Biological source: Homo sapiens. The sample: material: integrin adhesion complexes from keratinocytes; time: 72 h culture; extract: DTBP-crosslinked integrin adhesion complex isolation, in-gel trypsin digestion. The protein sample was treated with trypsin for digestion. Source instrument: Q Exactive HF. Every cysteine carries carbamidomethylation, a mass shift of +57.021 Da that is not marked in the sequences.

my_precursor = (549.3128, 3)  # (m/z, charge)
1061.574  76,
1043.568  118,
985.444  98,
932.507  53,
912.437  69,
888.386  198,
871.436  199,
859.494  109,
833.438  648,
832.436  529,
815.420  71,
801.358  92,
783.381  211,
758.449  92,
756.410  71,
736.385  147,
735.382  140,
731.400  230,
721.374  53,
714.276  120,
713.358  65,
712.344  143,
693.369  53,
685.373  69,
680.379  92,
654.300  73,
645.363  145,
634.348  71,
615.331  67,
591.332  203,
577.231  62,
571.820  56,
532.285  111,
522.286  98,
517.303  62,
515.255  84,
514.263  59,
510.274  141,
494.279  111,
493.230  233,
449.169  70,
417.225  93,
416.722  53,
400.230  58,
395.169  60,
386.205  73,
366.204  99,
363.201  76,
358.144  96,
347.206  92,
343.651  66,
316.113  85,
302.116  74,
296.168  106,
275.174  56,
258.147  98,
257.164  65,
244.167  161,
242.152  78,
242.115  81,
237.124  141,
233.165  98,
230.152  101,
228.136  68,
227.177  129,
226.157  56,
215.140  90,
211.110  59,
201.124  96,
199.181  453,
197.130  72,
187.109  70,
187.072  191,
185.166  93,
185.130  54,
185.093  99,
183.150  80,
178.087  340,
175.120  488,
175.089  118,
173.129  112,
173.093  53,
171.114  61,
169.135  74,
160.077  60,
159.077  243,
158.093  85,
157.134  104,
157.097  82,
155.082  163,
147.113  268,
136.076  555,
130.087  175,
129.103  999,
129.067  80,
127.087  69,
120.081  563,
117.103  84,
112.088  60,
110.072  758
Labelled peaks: 175.120 -> y1 +R | 400.230 -> y3 +PQ | 634.348 -> y5 +PH | 731.400 -> y6 +P | 366.204 -> y6^2 | 158.093 -> y1-NH3 | 685.373 -> b6-H2O | 233.165 -> a2 | 110.072 -> imm(H) | 112.088 -> imm(R-NH3) | 120.081 -> imm(F)
Top candidate: IFTQNVLVPPHPQR (prob. 90%)
Modifications: none
Formula: C76H120N22O19
Monoisotopic mass: 1644.9100 Da
Precursor error: +4.0 ppm
Bonds covered: 4 of 13
Protein: Nephrocystin-4 (NPHP4, O75161)
Protein positions: 7-20
Measured neutral mass: 1644.917 Da
Residues whose order the peaks leave open: I1-V8, P10-H11, P12-Q13